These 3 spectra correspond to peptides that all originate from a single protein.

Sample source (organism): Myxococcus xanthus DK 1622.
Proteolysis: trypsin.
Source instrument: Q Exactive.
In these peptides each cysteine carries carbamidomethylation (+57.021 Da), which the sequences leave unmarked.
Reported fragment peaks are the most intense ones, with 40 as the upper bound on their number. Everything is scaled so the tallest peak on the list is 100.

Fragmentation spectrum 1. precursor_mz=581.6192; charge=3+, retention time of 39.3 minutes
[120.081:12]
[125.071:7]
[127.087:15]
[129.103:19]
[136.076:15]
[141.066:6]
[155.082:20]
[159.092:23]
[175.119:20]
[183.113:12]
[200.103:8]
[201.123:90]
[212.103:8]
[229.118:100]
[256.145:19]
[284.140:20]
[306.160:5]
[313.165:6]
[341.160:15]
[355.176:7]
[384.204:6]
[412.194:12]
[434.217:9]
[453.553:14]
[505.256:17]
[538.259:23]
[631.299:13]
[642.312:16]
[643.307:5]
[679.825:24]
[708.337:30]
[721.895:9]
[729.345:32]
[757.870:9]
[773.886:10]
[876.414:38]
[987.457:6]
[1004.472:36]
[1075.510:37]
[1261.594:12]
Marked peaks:
175.119	y1
306.160	y2
434.217	y3
505.256	y4
642.312	y5
729.345	y6
876.414	y7
1004.472	y8
1075.510	y9
538.259	y9^2+
1261.594	y10
631.299	y10^2+
679.825	y11^2+
708.337	y12^2+
757.870	y13^2+
229.118	b2
201.123	a2
127.087	int. GP-CO
155.082	int. GP
200.103	int. AQ
256.145	int. PW-CO
284.140	int. PW
341.160	int. GPW
355.176	int. PWA
120.081	F immonium
159.092	W immonium
Leading candidate: VEVGPWAQFSHAQMR (99%)

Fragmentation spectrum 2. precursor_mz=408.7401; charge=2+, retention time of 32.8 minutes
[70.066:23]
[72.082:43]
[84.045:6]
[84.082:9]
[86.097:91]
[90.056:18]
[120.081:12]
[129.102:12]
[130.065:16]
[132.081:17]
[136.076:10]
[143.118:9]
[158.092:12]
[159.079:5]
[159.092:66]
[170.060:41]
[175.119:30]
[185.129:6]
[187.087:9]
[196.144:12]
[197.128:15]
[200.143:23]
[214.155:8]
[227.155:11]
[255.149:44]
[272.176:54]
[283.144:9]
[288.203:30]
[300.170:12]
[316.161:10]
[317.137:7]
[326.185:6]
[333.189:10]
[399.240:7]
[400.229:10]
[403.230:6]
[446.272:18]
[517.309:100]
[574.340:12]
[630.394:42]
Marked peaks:
175.119	y1
333.189	y3
446.272	y4
517.309	y5
630.394	y6
300.170	b2
158.092	y1-NH3
316.161	y3-NH3
272.176	a2
400.229	parent-NH3^2+
185.129	int. LA
86.097	L/I immonium
159.092	W immonium
Leading candidate: WLAISAR (90%); or WLALSAR (10%)

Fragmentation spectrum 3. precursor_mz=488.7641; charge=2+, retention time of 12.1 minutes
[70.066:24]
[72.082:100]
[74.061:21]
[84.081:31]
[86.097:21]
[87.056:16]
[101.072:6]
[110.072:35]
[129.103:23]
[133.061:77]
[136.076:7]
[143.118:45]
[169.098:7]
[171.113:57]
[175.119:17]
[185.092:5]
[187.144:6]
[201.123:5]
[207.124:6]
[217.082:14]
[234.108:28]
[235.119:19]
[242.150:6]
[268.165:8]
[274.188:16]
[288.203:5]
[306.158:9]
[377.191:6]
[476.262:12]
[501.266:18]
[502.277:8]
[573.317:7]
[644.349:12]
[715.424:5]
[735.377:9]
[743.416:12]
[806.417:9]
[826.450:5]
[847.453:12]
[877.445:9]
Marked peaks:
133.061	y1
234.108	y2
501.266	y5
735.377	y7
806.417	y8
877.445	y9
171.113	b2
242.150	b3
476.262	b5
573.317	b6
644.349	b7
743.416	b8
217.082	y2-NH3
826.450	b9-H2O
143.118	a2
715.424	a8
169.098	int. AP
201.123	int. VT
207.124	int. PH-CO
235.119	int. PH
268.165	int. PAV
306.158	int. APH
377.191	int. AAPH
502.277	int. PHPAV
70.066	P immonium
72.082	V immonium
74.061	T immonium
87.056	N immonium
110.072	H immonium
Leading candidate: VAAPHPAVTN (99%)

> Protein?
Outer membrane protein beta-barrel domain-containing protein (MXAN_3146, Q1D7M4).

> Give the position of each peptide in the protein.
WLAISAR (40-46), VEVGPWAQFSHAQMR (87-101), VAAPHPAVTN (220-229).

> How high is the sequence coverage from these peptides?
Coverage 14% (32/229 residues).